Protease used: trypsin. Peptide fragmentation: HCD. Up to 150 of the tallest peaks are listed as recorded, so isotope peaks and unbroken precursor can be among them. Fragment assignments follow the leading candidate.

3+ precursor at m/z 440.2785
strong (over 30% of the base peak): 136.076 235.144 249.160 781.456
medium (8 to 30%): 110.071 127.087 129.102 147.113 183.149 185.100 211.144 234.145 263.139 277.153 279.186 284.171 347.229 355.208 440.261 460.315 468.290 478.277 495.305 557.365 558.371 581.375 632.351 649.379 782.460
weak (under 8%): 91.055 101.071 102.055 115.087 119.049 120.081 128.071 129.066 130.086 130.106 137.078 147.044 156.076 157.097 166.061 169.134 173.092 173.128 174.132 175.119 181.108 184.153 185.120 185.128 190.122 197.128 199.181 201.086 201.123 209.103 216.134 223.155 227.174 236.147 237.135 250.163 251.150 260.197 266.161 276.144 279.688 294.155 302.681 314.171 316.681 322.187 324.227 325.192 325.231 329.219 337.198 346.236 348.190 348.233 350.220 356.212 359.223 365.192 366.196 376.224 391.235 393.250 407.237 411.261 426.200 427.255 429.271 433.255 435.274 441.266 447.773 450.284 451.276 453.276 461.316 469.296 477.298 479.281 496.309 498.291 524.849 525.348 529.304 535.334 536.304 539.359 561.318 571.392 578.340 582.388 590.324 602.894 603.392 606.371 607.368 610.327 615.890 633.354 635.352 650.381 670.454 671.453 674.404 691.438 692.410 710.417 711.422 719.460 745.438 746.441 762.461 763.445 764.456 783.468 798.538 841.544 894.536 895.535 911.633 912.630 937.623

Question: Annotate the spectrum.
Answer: {"147.11": "y1 +K", "234.15": "y2 +S", "347.23": "y3 +L", "460.32": "y4 +L", "557.37": "y5 +P", "279.19": "y5++", "670.45": "y6 +L", "798.54": "y7 +K", "911.63": "y8 +I", "524.85": "y9++ +H", "602.89": "y11++ +GV", "649.38": "b6", "325.19": "b6++", "762.46": "b7 +L", "129.10": "y1-H2O", "130.09": "y1-NH3", "216.13": "y2-H2O", "329.22": "y3-H2O", "539.36": "y5-H2O", "632.35": "b6-NH3", "316.68": "b6-NH3++", "745.44": "b7-NH3", "294.16": "int GVH", "324.23": "int LPL", "350.22": "int VHI", "407.24": "int GVHI", "411.26": "int PLLS", "110.07": "imm(H)", "130.11": "y1-H2O isotope", "279.69": "y5++ isotope", "325.23": "int LPL isotope", "348.23": "y3 isotope", "461.32": "y4 isotope", "558.37": "y5 isotope", "603.39": "y11++ isotope", "633.35": "b6-NH3 isotope", "650.38": "b6 isotope", "671.45": "y6 isotope", "746.44": "b7-NH3 isotope", "912.63": "y8 isotope"}

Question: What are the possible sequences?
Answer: [+43.0058]-AGVHIKLPLLSK, 90% or AGVHIK[+43.0058]LPLLSK, 5%
These differ only in where the modification sits.

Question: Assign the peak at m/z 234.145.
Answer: m/z 234.145 represents y2, namely the last 2 residues (SK), charge 1+.

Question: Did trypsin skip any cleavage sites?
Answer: The number of missed sites is 1: after K6.